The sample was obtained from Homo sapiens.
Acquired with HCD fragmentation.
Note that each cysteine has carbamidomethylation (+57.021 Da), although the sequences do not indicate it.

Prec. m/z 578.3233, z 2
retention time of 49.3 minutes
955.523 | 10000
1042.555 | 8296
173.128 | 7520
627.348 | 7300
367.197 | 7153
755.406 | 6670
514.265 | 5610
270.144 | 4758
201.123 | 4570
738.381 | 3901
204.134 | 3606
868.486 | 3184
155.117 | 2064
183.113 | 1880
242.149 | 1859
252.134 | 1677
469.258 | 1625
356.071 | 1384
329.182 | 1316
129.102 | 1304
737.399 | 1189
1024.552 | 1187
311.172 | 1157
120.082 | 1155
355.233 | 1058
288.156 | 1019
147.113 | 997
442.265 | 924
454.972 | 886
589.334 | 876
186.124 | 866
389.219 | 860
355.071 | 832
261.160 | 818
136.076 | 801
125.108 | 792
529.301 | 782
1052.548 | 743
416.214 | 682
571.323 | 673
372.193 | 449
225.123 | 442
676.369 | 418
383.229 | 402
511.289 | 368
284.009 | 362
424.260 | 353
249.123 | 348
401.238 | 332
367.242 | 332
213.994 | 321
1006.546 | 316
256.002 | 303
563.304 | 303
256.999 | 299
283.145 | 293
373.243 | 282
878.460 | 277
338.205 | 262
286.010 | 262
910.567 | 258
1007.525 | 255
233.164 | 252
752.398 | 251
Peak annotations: 120.082 imm F, 129.102 y_1-H2O, 136.076 imm Y, 147.113 y_1, 173.128 a_2, 183.113 b_2-H2O, 186.124 y_2-H2O, 201.123 b_2, 204.134 y_2, 233.164 internal LF-CO, 242.149 internal LQ, 261.160 internal LF, 270.144 b_3-H2O, 288.156 b_3, 311.172 internal SLQ-H2O, 329.182 internal SLQ, 355.233 internal LQL, 367.197 y_3, 373.243 a_4, 383.229 b_4-H2O, 389.219 internal QLF, 401.238 b_4, 416.214 internal SSLQ, 442.265 internal SLQL, 469.258 y_8-H2O²⁺, 511.289 b_5-H2O, 514.265 y_4, 529.301 b_5, 627.348 y_5, 738.381 y_6-NH3, 755.406 y_6, 868.486 y_7, 955.523 y_8, 1024.552 y_9-H2O, 1042.555 y_9
Best hit: LSSLQLFYGK
Conf.: 99%
Chemical formula: C55H86N12O15
Calculated monoisotopic mass: 1154.6336 Da
Intensity explained: 85%
Bonds covered: 9 of 9
Source protein: Sodium channel modifier 1 (SCNM1, Q9BWG6)
Location: 69-78
Measured neutral mass: 1154.632 Da